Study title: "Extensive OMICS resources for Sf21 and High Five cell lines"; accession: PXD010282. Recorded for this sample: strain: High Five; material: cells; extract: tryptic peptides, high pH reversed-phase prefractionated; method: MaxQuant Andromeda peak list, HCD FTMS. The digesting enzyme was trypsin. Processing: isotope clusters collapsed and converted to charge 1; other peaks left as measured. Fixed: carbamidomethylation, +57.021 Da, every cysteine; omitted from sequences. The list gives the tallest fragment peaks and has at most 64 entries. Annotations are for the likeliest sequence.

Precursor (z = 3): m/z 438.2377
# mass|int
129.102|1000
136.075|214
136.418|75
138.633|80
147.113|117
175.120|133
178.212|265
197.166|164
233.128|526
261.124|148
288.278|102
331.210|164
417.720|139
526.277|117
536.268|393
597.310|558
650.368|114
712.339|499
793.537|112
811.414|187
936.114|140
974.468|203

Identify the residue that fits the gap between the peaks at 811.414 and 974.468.
gap=163.054; residue=tyrosine (Y); residue mass=163.063

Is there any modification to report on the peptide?
No, none to report.

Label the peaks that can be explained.
mz,ion
136.075,Imm-Y
175.120,y_1
233.128,PY-28 internal
261.124,PY internal
331.210,y_3
536.268,y_9(2+)
597.310,y_5
712.339,y_6
811.414,y_7
974.468,y_8

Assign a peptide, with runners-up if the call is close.
KIPYVDHEGVR
Match probability: 99%

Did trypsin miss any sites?
1, C-terminal to K1.

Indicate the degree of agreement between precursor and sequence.
The theoretical value, m/z 438.2385, yields a relative error of -1.7 ppm.

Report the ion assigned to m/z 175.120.
At m/z 175.120: y_1, corresponding to the last residue (R), charge 1+.

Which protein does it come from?
UDP-N-acetylglucosamine diphosphorylase (SFRICE_001055, A0A2H1VI03, Spodoptera frugiperda), residues 354 to 364 (shared; other genes: 1).